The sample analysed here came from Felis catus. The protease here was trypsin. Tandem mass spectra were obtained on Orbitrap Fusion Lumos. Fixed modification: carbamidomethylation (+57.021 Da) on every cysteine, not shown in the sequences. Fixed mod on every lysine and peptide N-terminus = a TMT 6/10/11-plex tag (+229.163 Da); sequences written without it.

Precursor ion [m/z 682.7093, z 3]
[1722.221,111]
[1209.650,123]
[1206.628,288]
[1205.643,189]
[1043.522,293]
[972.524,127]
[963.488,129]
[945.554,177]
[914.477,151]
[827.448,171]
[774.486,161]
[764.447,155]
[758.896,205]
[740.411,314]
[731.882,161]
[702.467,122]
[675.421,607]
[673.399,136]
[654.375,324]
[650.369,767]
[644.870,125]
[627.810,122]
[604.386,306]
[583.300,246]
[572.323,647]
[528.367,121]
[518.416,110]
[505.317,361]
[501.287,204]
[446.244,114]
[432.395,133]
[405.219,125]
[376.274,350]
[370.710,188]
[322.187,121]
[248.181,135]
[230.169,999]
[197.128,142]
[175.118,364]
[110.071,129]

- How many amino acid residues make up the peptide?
  Length: 16 residues.

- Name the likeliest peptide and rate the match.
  {"AAEAPASSEQTVAVKE": "99%"}

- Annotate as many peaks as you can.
  230.17 tag ion
501.29 b3
505.32 y2
528.37 int. AVK
572.32 b4
604.39 y3
675.42 y4
740.41 b6
774.49 y5
827.45 b7
914.48 b8
1043.52 b9

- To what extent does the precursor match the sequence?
  m/z calculated: 682.7088. Resulting error: +0.7 ppm.

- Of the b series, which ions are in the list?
  b3, b4, b6, b7, b8 and b9.